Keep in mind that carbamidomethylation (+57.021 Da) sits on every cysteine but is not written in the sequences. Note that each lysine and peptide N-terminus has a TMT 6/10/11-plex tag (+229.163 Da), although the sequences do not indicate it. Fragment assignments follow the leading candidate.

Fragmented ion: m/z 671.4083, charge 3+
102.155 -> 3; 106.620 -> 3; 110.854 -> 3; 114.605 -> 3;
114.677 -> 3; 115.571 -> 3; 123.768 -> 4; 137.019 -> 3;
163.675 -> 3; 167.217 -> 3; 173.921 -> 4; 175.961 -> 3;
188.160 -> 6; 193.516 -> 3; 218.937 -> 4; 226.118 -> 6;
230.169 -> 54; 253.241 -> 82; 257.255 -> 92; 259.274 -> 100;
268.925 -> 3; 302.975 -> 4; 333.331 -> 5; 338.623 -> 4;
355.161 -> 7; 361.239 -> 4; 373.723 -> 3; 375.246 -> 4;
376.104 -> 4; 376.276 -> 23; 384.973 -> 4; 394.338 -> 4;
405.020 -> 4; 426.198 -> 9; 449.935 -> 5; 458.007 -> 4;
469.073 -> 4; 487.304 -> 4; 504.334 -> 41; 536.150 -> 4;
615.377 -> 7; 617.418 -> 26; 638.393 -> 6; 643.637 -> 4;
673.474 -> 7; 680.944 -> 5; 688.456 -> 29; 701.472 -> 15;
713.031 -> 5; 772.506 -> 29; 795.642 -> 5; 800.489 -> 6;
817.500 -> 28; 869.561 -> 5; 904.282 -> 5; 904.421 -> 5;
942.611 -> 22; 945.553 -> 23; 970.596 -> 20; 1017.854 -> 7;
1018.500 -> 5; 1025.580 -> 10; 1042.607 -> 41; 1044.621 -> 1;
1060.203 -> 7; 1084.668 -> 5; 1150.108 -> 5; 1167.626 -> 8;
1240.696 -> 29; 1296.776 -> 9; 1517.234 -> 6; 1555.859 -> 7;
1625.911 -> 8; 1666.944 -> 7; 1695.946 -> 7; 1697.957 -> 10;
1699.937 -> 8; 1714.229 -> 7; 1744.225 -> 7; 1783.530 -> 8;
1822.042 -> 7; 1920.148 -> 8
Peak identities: 230.169: intact tag | 355.161: int. PQE | 376.276: y1 | 426.198: int. PQEA | 487.304: y2-NH3 | 504.334: y2 | 617.418: y3 | 673.474: a2 | 688.456: y4 | 701.472: b2 | 772.506: b3 | 817.500: y5 | 869.561: b4 | 942.611: a5 | 945.553: y6 | 970.596: b5 | 1025.580: y7-NH3 | 1042.607: y7 | 1240.696: y9
ID: NKAPTPQEAIQK
Estimated probability: 0.99
Other possibilities: -
Modifications: only the fixed ones | Precursor error: -0.2 ppm | Explained intensity: 42% | Bonds covered: 10 of 11 | Precursor neutral mass: 2011.203 Da

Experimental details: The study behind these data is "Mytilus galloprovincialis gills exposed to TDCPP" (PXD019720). The sample was obtained from Mytilus galloprovincialis. The sample: run type: fraction series; material: gills; mixed conditions: control, solvent control (acetone) and TDCPP 10 µg/L at 7 and 28 days; extract: high pH reversed-phase peptide fraction; fraction: fraction 6. The digestion used trypsin. Acquired on LTQ Orbitrap Elite.